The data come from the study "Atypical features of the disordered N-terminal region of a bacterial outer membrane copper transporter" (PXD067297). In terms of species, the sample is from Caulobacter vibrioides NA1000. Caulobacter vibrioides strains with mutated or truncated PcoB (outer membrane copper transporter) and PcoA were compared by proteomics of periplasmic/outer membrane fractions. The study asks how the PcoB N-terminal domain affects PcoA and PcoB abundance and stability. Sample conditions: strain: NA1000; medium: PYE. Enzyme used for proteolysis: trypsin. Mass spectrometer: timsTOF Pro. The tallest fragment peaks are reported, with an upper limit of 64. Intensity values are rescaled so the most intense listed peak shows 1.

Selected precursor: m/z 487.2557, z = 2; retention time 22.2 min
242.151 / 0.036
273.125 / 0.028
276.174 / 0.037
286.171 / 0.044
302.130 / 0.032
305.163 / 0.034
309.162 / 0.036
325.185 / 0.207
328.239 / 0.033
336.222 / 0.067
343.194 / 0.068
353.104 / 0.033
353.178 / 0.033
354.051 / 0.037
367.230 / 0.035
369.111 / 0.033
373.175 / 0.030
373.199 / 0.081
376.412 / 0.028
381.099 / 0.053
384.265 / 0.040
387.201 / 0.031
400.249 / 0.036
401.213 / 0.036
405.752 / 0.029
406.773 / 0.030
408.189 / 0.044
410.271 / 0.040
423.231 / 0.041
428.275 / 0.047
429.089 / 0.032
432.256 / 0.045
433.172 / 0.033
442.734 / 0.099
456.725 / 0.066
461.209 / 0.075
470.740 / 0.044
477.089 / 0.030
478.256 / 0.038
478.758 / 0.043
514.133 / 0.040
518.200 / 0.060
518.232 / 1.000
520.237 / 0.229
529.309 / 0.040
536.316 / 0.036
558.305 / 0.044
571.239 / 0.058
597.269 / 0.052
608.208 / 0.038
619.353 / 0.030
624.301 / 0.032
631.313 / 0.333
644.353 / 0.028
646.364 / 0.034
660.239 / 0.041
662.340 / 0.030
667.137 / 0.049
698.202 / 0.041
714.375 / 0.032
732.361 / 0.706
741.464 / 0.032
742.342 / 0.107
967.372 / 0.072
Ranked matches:
  AGLTIGGNDR | almost certain, 99%
Modifications: none; Mass error: -2.1 ppm; Bonds covered: 5 of 9; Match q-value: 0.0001; Source protein: TonB-dependent receptor (CCNA_00615, A0A0H3C5V2); Protein positions: 456-465; Organism: Caulobacter vibrioides
Marked peaks: y4 (461.209); y5 (518.232); y6 (631.313); y7 (732.361); y8^2 (423.231); b3 (242.151); b4 (343.194); y9-H2O^2 (442.734); b4-H2O (325.185); precursor-H2O^2 (478.256); precursor-H2O^2 13C (478.758)